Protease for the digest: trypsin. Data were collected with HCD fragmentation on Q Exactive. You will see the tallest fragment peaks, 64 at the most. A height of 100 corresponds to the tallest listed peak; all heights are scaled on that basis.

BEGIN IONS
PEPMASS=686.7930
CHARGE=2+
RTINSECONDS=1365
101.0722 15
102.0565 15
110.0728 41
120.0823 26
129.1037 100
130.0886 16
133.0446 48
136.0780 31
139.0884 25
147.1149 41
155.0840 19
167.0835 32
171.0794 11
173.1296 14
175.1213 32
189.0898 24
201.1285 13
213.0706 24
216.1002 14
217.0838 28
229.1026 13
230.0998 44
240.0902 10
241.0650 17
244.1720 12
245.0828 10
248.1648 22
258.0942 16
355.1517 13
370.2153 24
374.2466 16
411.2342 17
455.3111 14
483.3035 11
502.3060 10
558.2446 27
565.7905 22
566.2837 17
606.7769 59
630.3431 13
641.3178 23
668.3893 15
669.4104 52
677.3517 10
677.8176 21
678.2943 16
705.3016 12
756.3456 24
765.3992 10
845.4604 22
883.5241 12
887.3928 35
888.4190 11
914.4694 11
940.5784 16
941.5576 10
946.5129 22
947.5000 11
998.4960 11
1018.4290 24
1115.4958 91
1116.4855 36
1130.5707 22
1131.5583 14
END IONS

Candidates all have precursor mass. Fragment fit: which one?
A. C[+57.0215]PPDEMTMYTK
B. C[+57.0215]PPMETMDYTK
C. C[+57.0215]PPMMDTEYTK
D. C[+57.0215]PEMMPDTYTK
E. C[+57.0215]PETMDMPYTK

Answer: C (C[+57.0215]PPMMDTEYTK).

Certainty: 99%
Fragment matches:
ion	m/z
E immonium	102.0565
y1-H2O	129.1037
y1-NH3	130.0886
a1	133.0446
Y immonium	136.0780
y1	147.1149
a2	230.0998
y2	248.1648
b2	258.0942
b3	355.1517
y3	411.2342
y9(2+)	558.2446
y10(2+)	606.7769
y5	641.3178
y6	756.3456
y7	887.3928
y8	1018.4290
y9	1115.4958